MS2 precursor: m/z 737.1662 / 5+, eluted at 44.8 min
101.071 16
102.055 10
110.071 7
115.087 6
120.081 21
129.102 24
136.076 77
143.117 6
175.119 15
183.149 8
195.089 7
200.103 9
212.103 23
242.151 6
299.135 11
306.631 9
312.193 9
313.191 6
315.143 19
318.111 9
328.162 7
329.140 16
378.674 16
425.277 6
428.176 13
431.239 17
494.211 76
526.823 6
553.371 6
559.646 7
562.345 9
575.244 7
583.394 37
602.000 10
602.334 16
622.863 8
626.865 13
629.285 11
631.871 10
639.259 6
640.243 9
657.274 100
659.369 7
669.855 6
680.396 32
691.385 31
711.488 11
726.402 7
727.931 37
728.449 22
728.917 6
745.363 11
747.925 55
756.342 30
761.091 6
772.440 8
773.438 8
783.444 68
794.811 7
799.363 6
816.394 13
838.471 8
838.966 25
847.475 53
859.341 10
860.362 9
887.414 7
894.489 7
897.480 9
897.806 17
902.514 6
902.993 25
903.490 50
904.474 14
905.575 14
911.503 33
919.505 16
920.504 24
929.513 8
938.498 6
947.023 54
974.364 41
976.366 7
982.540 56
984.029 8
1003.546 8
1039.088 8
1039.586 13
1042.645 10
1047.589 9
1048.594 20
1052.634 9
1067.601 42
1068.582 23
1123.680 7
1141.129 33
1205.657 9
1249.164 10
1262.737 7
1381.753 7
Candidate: GHGGNAYVCDPNSEFGLAAQQALEEAFGHKPVLVR
Match confidence: almost certain
Formula: C162H245N47O50S
Intensity explained: 68%
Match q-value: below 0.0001
Source protein: Peptidase M20 (Amuc_1759, B2UMM1)
Protein positions: 369-403
Neutral mass: 3680.795 Da
Annotation: y_1 at 175.119; y_5 at 583.394; y_6 at 711.488; y_8 at 905.575; y_9 at 1052.634; y_9++ at 526.823; y_10 at 1123.680; y_10++ at 562.345; y_11++ at 626.865; y_12 at 1381.753; y_12++ at 691.385; y_13++ at 747.925; y_14++ at 783.444; y_15++ at 847.475; y_16++ at 911.503; y_17++ at 947.023; y_18++ at 982.540; y_19++ at 1039.088; y_20++ at 1067.601; y_21++ at 1141.129; y_21+++ at 761.091; y_22++ at 1205.657; y_23++ at 1249.164; y_25+++ at 903.490; b_2 at 195.089; b_6 at 494.211; b_7 at 657.274; b_7++ at 329.140; b_8 at 756.342; b_8++ at 378.674; b_9 at 859.341; y_15-H2O++ at 838.471; y_15-NH3++ at 838.966; y_16-NH3++ at 902.993; y_17-NH3++ at 938.498; b_7-H2O at 639.259; b_7-NH3 at 640.243; b_16-NH3++ at 794.811; a_7 at 629.285; internal AQ at 200.103; internal PN at 212.103; internal GLA at 242.151; internal PNS at 299.135; internal VCD at 318.111; internal AQQ at 328.162; internal PNSE at 428.176; internal PNSEF at 575.244; imm(Q) at 101.071; imm(E) at 102.055; imm(H) at 110.071; imm(F) at 120.081; imm(Y) at 136.076; y_19++ isotope at 1039.586

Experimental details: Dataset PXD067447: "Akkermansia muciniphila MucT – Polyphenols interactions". The biological source of the sample is Akkermansia muciniphila ATCC BAA-835. Conditions of this sample: strain: MucT (ATCC BAA-835); material: cells; medium: basal medium; treatment: vehicle control; time: 21 h. Cleaved with trypsin. Fragmentation was carried out by HCD, with Orbitrap Exploris 480 as the instrument.